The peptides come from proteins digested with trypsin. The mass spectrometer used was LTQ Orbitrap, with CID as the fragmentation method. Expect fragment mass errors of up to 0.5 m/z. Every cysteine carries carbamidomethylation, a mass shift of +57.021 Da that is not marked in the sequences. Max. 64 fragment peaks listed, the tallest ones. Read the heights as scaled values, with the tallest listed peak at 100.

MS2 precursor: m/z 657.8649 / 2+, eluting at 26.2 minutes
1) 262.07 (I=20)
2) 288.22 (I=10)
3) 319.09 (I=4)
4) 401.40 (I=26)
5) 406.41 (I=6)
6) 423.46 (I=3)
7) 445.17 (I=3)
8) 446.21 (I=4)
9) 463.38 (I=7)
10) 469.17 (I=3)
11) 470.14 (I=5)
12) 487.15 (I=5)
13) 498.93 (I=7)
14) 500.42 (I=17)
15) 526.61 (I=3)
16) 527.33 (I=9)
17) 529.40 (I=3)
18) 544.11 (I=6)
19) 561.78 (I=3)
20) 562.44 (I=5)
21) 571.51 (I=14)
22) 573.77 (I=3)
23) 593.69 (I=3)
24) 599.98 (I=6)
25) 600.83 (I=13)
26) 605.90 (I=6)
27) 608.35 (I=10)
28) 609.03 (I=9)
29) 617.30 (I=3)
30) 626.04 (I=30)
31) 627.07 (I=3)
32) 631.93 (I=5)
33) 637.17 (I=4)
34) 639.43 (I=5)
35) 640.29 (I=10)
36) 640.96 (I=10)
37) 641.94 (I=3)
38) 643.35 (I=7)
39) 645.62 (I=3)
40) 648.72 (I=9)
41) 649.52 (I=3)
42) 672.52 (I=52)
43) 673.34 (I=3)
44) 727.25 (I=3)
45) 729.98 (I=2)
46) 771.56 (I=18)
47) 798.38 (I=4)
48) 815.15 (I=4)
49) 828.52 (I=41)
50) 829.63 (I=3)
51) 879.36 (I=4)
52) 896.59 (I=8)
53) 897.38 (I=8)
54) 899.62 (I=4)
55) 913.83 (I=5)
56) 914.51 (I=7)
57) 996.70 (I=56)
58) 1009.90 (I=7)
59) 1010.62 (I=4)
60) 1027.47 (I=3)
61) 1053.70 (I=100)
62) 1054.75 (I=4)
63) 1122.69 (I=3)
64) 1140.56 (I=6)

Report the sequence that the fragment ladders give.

The precursor at m/z 657.8649, charge 2+, has a neutral mass of 1313.715 Da.

y ladder, read from the C-terminal end, beginning with water plus a proton (19.018):
y2 288.22: +269.20 = a gap that may be L/I + R (this step gives no order)
y3 401.40: +113.18 = L/I
y4 500.42: +99.02 = V
y5 571.51: +71.09 = A
y6 672.52: +101.01 = T
y7 771.56: +99.04 = V
y8 828.52: +56.96 = G
y9 899.62: +71.10 = A
y10 996.70: +97.08 = P
y11 1053.70: +57.00 = G
Gap between the last y ion and the whole peptide (MH+): 261.02 = a gap that may be C(+57.02) + T, or F + N, or M(+15.99) + N (this step gives no order)

b fragments, read from the N-terminus, starting with one proton (1.007):
b2 262.07: +261.06 = a gap that may be C(+57.02) + T, or F + N, or M(+15.99) + N (this step gives no order)
b3 319.09: +57.02 = G
b? 643.35: +324.26 = a stretch that the mass alone does not identify
b? 914.51: +271.16 = a gap that may be D + R (this step gives no order)
From the last b ion to the whole peptide (MH+, less water): 382.20 = a stretch that the mass alone does not identify

Partial sequence: (261.06 Da)GPAGVTAVL(269.20 Da). L = Leu or Ile.

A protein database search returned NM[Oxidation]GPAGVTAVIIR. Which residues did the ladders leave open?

261.06: NM[Oxidation], 261.078 by calculation
269.20: IR, 269.185 by calculation
Calculated mass 1313.713 Da; observed 1313.715 Da.

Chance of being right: 0.99
Annotated peaks: 1053.70 y(11), 996.70 y(10), 672.52 y(6), 828.52 y(8), 401.40 y(3), 262.07 b(2), 771.56 y(7), 500.42 y(4), 571.51 y(5), 600.83 y(12) 2+, 288.22 y(2), 648.72 precursor-H2O 2+, 527.33 b(6)-NH3 or y(11) 2+, 896.59 b(10)-H2O, 914.51 b(10), 498.93 y(10) 2+, 643.35 b(7), 470.14 b(5)-NH3, 1054.75 y(11) 13C, 899.62 y(9), 319.09 b(3), 1010.62 b(11)-NH3, 798.38 b(9)-NH3, 829.63 y(8) 13C, 469.17 b(5)-H2O, 1122.69 b(12)-H2O, 673.34 y(6) 13C